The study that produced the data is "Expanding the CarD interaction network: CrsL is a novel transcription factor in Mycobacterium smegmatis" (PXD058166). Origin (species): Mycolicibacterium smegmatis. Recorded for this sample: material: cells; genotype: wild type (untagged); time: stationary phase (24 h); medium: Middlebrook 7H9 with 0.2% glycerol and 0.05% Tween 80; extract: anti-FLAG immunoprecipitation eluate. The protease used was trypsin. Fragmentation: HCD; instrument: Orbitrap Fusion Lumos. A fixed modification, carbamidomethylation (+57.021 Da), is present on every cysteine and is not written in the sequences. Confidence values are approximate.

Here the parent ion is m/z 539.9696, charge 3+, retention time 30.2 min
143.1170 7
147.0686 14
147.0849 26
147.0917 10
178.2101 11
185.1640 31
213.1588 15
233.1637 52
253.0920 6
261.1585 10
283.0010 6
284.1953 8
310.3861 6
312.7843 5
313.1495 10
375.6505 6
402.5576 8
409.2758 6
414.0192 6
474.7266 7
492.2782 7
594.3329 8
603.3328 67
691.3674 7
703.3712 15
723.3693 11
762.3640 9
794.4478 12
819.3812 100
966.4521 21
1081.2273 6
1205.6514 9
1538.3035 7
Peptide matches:
1) LVAEPSGAVSLAGYRK (90%)
Modified residues: none; Elemental formula: C72H120N20O22; Theoretical neutral mass: 1616.8886 Da; Share of listed intensity explained: 34%; Backbone bonds with an ion: 5 of 15; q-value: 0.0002; Residues the ladder does not order: L1-V2, P5-V9, S10-L11, A12-K16
Fragment ions:
143.1170 7 n/a
147.0686 14 n/a
147.0849 26 n/a
147.0917 10 n/a
178.2101 11 n/a
185.1640 31 a2
213.1588 15 b2
233.1637 52 n/a
253.0920 6 n/a
261.1585 10 n/a
283.0010 6 n/a
284.1953 8 b3
310.3861 6 n/a
312.7843 5 n/a
313.1495 10 internal-PSGA
375.6505 6 n/a
402.5576 8 n/a
409.2758 6 n/a
414.0192 6 n/a
474.7266 7 n/a
492.2782 7 b5-H2O
594.3329 8 y5
603.3328 67 y12²⁺
691.3674 7 n/a
703.3712 15 y14²⁺
723.3693 11 n/a
762.3640 9 n/a
794.4478 12 y7
819.3812 100 n/a
966.4521 21 n/a
1081.2273 6 n/a
1205.6514 9 y12
1538.3035 7 n/a